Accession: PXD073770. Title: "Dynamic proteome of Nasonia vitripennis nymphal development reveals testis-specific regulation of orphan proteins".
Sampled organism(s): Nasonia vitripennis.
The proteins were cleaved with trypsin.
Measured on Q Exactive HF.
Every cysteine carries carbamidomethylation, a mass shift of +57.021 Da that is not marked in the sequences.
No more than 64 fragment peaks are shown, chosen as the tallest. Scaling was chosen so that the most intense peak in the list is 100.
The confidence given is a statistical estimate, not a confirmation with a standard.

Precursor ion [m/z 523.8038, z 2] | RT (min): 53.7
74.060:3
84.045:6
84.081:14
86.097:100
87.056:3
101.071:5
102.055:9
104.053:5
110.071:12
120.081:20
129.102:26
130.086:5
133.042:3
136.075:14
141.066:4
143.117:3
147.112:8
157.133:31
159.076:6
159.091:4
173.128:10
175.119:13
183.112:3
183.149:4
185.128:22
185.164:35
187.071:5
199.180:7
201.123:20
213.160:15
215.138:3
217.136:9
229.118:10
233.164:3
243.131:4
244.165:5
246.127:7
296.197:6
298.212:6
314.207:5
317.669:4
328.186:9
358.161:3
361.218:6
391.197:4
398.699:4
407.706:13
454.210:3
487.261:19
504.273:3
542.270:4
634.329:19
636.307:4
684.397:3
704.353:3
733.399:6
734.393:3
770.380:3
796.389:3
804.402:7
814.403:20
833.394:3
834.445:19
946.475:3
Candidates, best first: {"LVTVFPSAGR": "99%"}
Modifications: none; Formula: C48H79N13O13; Calculated mass: 1045.5920 Da; Bond coverage: 5 of 9; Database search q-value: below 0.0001; Order taken from the database: L1-V2, P6-G9
Marked peaks: 175.12 (y1); 487.26 (y5); 634.33 (y6); 317.67 (y6++); 733.40 (y7); 834.45 (y8); 213.16 (b2); 314.21 (b3); 296.20 (b3-H2O); 185.16 (a2); 141.07 (int(SA-H2O)); 159.08 (int(SA)); 173.13 (int(VT-CO)); 183.11 (int(VT-H2O)); 201.12 (int(VT)); 74.06 (Imm-T); 86.10 (Imm-L/I); 120.08 (Imm-F)